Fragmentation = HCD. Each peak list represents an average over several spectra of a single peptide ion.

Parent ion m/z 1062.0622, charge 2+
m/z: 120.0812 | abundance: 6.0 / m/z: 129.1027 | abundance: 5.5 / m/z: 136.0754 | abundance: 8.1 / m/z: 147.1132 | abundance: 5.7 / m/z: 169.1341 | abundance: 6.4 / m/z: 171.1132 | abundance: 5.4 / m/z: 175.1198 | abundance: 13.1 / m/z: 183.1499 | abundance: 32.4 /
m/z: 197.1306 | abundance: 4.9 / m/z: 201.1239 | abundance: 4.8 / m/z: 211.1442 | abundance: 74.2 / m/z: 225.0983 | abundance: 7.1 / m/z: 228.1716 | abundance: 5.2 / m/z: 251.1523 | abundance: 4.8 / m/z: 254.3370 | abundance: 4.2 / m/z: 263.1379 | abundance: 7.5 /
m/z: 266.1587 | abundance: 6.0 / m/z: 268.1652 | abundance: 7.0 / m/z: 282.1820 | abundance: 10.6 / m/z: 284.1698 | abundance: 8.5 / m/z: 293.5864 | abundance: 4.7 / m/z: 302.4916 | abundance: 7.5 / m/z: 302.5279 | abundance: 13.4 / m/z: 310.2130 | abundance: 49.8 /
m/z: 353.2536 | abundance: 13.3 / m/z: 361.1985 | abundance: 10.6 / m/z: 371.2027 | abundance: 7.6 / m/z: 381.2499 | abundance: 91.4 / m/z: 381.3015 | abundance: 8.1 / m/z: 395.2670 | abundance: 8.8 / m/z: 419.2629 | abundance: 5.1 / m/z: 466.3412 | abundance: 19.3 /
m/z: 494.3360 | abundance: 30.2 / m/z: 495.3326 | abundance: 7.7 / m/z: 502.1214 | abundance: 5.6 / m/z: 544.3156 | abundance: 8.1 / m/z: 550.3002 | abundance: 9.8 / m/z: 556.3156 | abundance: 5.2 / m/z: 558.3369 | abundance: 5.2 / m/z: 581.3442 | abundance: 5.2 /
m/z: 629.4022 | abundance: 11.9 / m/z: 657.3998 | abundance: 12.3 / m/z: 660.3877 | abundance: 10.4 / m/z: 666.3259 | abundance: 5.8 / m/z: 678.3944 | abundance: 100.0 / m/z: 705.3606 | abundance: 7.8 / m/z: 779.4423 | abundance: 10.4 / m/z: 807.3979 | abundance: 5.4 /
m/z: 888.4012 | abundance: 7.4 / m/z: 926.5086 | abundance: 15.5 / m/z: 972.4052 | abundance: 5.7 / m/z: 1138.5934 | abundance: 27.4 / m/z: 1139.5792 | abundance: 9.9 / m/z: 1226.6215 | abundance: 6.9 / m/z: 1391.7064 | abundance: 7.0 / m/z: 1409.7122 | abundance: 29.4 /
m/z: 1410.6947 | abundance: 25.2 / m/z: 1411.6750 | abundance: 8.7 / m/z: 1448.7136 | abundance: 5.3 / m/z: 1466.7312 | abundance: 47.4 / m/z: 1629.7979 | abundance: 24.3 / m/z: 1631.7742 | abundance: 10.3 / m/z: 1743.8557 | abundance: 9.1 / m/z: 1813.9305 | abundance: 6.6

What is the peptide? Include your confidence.
1) PLVALYGPSSPDFTPPLSHK	0.99

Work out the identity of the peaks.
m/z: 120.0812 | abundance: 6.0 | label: imm F / m/z: 129.1027 | abundance: 5.5 | label: y_1-H2O / m/z: 136.0754 | abundance: 8.1 | label: imm Y / m/z: 147.1132 | abundance: 5.7 | label: y_1 / m/z: 169.1341 | abundance: 6.4 | label: ? / m/z: 171.1132 | abundance: 5.4 | label: internal VA / m/z: 175.1198 | abundance: 13.1 | label: ? / m/z: 183.1499 | abundance: 32.4 | label: a_2 /
m/z: 197.1306 | abundance: 4.9 | label: ? / m/z: 201.1239 | abundance: 4.8 | label: internal LS / m/z: 211.1442 | abundance: 74.2 | label: b_2 / m/z: 225.0983 | abundance: 7.1 | label: internal SH / m/z: 228.1716 | abundance: 5.2 | label: ? / m/z: 251.1523 | abundance: 4.8 | label: ? / m/z: 254.3370 | abundance: 4.2 | label: ? / m/z: 263.1379 | abundance: 7.5 | label: ? /
m/z: 266.1587 | abundance: 6.0 | label: y_2-H2O / m/z: 268.1652 | abundance: 7.0 | label: ? / m/z: 282.1820 | abundance: 10.6 | label: ? / m/z: 284.1698 | abundance: 8.5 | label: y_2 / m/z: 293.5864 | abundance: 4.7 | label: ? / m/z: 302.4916 | abundance: 7.5 | label: ? / m/z: 302.5279 | abundance: 13.4 | label: ? / m/z: 310.2130 | abundance: 49.8 | label: b_3 /
m/z: 353.2536 | abundance: 13.3 | label: a_4 / m/z: 361.1985 | abundance: 10.6 | label: ? / m/z: 371.2027 | abundance: 7.6 | label: y_3 / m/z: 381.2499 | abundance: 91.4 | label: b_4 / m/z: 381.3015 | abundance: 8.1 | label: ? / m/z: 395.2670 | abundance: 8.8 | label: ? / m/z: 419.2629 | abundance: 5.1 | label: ? / m/z: 466.3412 | abundance: 19.3 | label: a_5 /
m/z: 494.3360 | abundance: 30.2 | label: b_5 / m/z: 495.3326 | abundance: 7.7 | label: b_5 iso1 / m/z: 502.1214 | abundance: 5.6 | label: ? / m/z: 544.3156 | abundance: 8.1 | label: ? / m/z: 550.3002 | abundance: 9.8 | label: ? / m/z: 556.3156 | abundance: 5.2 | label: ? / m/z: 558.3369 | abundance: 5.2 | label: ? / m/z: 581.3442 | abundance: 5.2 | label: y_5 /
m/z: 629.4022 | abundance: 11.9 | label: a_6 / m/z: 657.3998 | abundance: 12.3 | label: b_6 / m/z: 660.3877 | abundance: 10.4 | label: y_6-H2O / m/z: 666.3259 | abundance: 5.8 | label: ? / m/z: 678.3944 | abundance: 100.0 | label: y_6 / m/z: 705.3606 | abundance: 7.8 | label: y_13++ / m/z: 779.4423 | abundance: 10.4 | label: y_7 / m/z: 807.3979 | abundance: 5.4 | label: ? /
m/z: 888.4012 | abundance: 7.4 | label: ? / m/z: 926.5086 | abundance: 15.5 | label: y_8 / m/z: 972.4052 | abundance: 5.7 | label: ? / m/z: 1138.5934 | abundance: 27.4 | label: y_10 / m/z: 1139.5792 | abundance: 9.9 | label: y_10 iso1 / m/z: 1226.6215 | abundance: 6.9 | label: ? / m/z: 1391.7064 | abundance: 7.0 | label: y_13-H2O / m/z: 1409.7122 | abundance: 29.4 | label: y_13 /
m/z: 1410.6947 | abundance: 25.2 | label: y_13 iso1 / m/z: 1411.6750 | abundance: 8.7 | label: y_13 iso2 / m/z: 1448.7136 | abundance: 5.3 | label: y_14-H2O / m/z: 1466.7312 | abundance: 47.4 | label: y_14 / m/z: 1629.7979 | abundance: 24.3 | label: y_15 / m/z: 1631.7742 | abundance: 10.3 | label: ? / m/z: 1743.8557 | abundance: 9.1 | label: ? / m/z: 1813.9305 | abundance: 6.6 | label: y_17

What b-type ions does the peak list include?
b2, b3, b4, b5 and b6.